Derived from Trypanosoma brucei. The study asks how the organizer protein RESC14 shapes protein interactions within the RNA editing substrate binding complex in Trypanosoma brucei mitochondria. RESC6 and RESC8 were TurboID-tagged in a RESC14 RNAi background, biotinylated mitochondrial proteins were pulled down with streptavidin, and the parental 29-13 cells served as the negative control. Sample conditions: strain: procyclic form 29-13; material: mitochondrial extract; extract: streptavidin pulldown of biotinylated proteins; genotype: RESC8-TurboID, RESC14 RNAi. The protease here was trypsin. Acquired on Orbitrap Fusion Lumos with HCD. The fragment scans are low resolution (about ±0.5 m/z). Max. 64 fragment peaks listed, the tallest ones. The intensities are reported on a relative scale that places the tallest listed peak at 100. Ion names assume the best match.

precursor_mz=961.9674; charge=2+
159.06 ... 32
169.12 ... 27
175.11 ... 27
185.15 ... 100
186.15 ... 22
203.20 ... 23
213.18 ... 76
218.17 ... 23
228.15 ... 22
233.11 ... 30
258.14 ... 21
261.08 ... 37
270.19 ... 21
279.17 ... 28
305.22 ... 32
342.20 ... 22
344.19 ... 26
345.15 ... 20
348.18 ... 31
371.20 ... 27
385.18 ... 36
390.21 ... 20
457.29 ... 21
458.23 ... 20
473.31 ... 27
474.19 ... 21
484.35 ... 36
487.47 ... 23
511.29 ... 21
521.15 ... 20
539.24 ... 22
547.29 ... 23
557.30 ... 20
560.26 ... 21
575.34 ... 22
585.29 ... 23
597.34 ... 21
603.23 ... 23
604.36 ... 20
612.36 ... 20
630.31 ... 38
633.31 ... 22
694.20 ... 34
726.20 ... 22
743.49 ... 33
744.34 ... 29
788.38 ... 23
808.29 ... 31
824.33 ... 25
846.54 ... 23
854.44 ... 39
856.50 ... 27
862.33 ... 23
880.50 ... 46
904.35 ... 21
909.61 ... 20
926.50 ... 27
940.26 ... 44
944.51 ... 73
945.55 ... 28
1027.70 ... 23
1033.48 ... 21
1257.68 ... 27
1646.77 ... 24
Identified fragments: 218.17 y2 +AK, 305.22 y3 +S, 547.29 y5 +LE, 694.20 y6 +M(+15.99), 944.51 y8 +HL, 726.20 y12 2+, 213.18 b2 +IV, 344.19 b3 +M, 473.31 b4 +E, 926.50 y8-H2O, 185.15 a2, 945.55 y8 isotope
Matches: {"IVMEETEFHLM(+15.99)LESAK": "99%"}
Mods: oxidation on M11; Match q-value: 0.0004; Protein: 3-methylcrotonyl-CoA carboxylase, putative (Tb08.10K10.840, Q57YQ4); Residues the ladder does not order: I1-V2, E5-F8, H9-L10, L12-E13, A15-K16